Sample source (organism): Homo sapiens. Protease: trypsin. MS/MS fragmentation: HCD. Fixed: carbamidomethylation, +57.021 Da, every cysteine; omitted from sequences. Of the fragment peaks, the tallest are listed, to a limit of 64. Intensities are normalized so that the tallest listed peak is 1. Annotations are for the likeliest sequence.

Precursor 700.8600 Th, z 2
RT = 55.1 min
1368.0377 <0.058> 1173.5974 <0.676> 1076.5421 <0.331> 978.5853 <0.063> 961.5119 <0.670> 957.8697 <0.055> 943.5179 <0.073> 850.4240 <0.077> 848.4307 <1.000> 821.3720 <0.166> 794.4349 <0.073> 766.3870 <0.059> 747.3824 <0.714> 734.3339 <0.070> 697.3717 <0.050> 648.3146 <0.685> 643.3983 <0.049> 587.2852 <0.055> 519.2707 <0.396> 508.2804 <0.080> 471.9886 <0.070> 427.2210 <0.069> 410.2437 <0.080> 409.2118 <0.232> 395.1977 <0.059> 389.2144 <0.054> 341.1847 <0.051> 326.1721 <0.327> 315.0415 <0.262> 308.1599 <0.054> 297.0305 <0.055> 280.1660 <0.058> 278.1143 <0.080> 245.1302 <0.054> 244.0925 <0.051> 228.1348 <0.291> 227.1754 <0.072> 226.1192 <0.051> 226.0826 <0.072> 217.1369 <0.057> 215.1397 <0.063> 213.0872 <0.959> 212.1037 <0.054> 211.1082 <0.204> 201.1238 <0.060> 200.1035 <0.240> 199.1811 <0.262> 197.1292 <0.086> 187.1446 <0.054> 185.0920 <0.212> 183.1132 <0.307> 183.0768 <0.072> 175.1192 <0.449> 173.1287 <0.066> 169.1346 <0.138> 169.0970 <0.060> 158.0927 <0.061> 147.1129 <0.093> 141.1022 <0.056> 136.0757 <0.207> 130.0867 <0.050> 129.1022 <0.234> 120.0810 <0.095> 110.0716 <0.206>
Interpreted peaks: y1-17 (158.0927); int(TV-28) (173.1287); y1 (175.1192); int(TV-18) (183.1132); int(PD-28) (185.0920); int(LT-28) (187.1446); int(LT-18) (197.1292); int(TV) (201.1238); b2-17 (211.1082); int(NP) (212.1037); int(PD) (213.0872); int(LT) (215.1397); int(EN-18) (226.0826); b2 (228.1348); int(EN) (244.0925); b3-17 (308.1599); int(PDL) (326.1721); int(PDLT) (427.2210); y4 (519.2707); y5 (648.3146); y6 (747.3824); y7 (848.4307); y8 (961.5119); y9 (1076.5421); y10 (1173.5974)
Top candidate: INPDLTVENVMR - high
PTMs: none; Monoisotopic mass: 1399.7129 Da; Mass error: -5.4 ppm; Intensity explained: 67%; Cleavages seen: 8 of 11; Source protein: Storkhead-box protein 2 (STOX2, Q9P2F5); Taxon: Homo sapiens